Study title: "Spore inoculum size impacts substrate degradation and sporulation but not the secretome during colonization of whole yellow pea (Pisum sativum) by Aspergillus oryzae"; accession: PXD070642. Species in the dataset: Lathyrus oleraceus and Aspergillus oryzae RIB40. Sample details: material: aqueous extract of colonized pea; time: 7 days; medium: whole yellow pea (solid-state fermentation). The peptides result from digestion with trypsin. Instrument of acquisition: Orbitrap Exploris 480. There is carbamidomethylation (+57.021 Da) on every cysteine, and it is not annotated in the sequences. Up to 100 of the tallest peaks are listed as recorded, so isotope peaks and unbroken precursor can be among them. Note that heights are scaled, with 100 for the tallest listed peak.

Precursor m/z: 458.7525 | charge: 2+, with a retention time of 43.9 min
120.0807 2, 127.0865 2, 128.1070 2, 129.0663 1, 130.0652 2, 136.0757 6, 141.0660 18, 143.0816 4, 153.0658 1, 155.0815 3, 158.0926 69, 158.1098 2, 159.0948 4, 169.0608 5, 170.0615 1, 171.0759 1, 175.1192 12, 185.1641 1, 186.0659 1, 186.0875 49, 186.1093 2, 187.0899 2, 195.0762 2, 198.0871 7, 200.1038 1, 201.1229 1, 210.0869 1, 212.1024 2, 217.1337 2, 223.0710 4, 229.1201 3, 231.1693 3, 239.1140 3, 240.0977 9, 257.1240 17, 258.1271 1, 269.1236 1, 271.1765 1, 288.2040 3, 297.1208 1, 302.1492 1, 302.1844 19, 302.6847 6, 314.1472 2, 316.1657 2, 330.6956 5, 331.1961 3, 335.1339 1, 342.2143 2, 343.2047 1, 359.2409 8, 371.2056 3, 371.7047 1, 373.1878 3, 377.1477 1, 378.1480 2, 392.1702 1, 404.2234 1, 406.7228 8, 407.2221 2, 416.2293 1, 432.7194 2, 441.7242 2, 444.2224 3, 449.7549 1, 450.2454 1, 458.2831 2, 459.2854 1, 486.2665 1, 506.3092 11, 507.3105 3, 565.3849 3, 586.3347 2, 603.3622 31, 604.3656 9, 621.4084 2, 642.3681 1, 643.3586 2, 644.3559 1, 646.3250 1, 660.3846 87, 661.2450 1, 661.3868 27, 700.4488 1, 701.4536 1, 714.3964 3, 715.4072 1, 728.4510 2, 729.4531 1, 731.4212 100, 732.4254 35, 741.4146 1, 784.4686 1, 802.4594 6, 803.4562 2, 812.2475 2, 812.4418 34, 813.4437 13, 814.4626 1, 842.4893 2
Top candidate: NAAGPFAIR
Est. probability: 0.99
Monoisotopic mass: 915.4926 Da
Matched intensity: 77%
Cleavages seen: 8 of 8
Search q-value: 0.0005
Species: Aspergillus oryzae
Observed mass: 915.490 Da
Cleavage: one end was not made by the enzyme
Assigned peaks:
175.1192  y1
288.2040  y2
359.2409  y3
506.3092  y4
603.3622  y5
302.1844  y5++
660.3846  y6
330.6956  y6++
731.4212  y7
802.4594  y8
186.0875  b2
257.1240  b3
314.1472  b4
271.1765  y2-NH3
342.2143  y3-NH3
586.3347  y5-NH3
643.3586  y6-NH3
714.3964  y7-NH3
169.0608  b2-NH3
239.1140  b3-H2O
240.0977  b3-NH3
297.1208  b4-NH3
158.0926  a2
450.2454  p-NH3++
127.0865  int(GP-CO)
129.0663  int(AG)
143.0816  int(AA)
155.0815  int(GP)
200.1038  int(AAG)
302.1492  int(GPF)
316.1657  int(PFA)
373.1878  int(AGPF)
120.0807  imm. F
159.0948  a2 13C
187.0899  b2 13C
258.1271  b3 13C
302.6847  y5++ 13C
331.1961  y6++ 13C
507.3105  y4 13C
604.3656  y5 13C
644.3559  y6-NH3 13C
661.3868  y6 13C
732.4254  y7 13C
803.4562  y8 13C